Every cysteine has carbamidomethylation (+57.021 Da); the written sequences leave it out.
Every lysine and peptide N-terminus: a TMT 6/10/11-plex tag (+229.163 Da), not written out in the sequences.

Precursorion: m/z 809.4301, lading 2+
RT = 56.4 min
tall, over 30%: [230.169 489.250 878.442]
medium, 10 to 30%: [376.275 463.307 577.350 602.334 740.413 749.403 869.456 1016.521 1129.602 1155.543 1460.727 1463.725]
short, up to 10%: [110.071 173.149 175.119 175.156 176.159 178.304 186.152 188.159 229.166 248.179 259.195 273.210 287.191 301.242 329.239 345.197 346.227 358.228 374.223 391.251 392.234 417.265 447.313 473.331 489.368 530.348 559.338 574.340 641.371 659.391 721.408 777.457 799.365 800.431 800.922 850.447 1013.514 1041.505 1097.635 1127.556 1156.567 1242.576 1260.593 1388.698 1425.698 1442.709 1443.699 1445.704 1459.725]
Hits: {"GSDIFEYNSK": "very high"}
PTMs: only the fixed ones; Molecular formula: C67[13C]8H114N14[15N]2O23; Calculated mass: 1616.8452 Da; Mass error: +0.3 ppm; Backbone bonds with an ion: 9 of 9; Neutral mass: 1616.846 Da; Order not shown by the fragments: none
Peak identities:
230.169  intact tag
489.250  b3
878.442  b6
602.334  b4
376.275  y1
740.413  y4
463.307  y2
577.350  y3
749.403  b5
1129.602  y7
1016.521  y6
869.456  y5
1155.543  b8
850.447  a6
1041.505  b7
287.191  b1
721.408  a5
800.922  precursor-NH3^2
374.223  b2
346.227  a2
1242.576  b9
259.195  a1
574.340  a4
1013.514  a7
1127.556  a8
559.338  y3-H2O

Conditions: Species listed for the study: Homo sapiens and Mus musculus. The sample: method: TMT isobaric labelling, high pH reversed-phase fractionation, nanoLC-MS/MS DDA; fraction: fraction 11. Cleaved with trypsin. These are HCD spectra.